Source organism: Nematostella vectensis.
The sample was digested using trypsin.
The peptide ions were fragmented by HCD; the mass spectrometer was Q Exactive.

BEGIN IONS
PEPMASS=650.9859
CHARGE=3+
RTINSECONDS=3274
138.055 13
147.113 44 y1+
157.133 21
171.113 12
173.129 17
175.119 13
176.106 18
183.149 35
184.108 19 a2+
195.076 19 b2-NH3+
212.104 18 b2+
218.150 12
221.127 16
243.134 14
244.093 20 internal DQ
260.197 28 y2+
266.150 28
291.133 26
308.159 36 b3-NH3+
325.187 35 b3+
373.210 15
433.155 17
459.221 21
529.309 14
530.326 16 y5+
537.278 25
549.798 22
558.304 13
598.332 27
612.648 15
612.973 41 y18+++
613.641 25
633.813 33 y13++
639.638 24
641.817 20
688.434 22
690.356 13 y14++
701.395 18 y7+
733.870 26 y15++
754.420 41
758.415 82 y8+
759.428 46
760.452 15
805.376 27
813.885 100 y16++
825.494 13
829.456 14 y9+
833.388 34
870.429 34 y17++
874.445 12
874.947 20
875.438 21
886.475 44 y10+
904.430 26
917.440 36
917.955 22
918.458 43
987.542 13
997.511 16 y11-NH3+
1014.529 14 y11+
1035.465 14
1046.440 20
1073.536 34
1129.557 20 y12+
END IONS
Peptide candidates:
1) NPIC(cam)SIHDQGAGGNGNVLK | 99%
Modifications: carbamidomethylation on C4
Calculated monoisotopic mass: 1949.9378 Da
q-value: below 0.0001
Protein: Phosphoribosylformylglycinamidine synthase (NEMVEDRAFT_v1g79992, A7RFF5)
Protein's organism: Nematostella vectensis
Order not shown by the fragments: G13-N14, G15-V17